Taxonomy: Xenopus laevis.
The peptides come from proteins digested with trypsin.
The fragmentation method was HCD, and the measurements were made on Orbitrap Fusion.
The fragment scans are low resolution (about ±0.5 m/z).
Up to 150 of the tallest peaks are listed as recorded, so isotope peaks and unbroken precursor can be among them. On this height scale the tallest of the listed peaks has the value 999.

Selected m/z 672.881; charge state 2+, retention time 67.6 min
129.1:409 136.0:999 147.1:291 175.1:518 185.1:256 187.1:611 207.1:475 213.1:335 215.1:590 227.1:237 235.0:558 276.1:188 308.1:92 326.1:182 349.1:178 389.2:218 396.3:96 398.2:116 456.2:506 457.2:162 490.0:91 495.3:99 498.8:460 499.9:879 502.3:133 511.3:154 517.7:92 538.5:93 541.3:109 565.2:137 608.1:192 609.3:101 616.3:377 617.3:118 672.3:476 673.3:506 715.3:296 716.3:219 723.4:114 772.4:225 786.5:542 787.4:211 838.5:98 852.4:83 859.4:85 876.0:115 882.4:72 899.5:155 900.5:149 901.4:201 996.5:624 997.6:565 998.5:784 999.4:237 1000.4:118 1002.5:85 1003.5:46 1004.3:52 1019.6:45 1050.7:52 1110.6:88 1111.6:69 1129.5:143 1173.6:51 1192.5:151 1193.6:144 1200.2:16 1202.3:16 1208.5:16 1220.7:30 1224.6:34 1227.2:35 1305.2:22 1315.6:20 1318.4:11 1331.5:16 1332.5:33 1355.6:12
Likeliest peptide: YANPLAVNILEK (99%)
Matched intensity: 33%
Marked peaks:
- y1, 147.1
- y2, 276.1
- y3, 389.2
- y4, 502.3
- y5, 616.3
- y6, 715.3
- y7, 786.5
- y8, 899.5
- y9, 996.5
- y9^2, 498.8
- y10, 1110.6
- b2, 235.0
- b3, 349.1
- y1-H2O, 129.1
- y8-NH3, 882.4
- b5-H2O, 541.3
- a2, 207.1
- y5 13C, 617.3
- y7 13C, 787.4
- y10 13C, 1111.6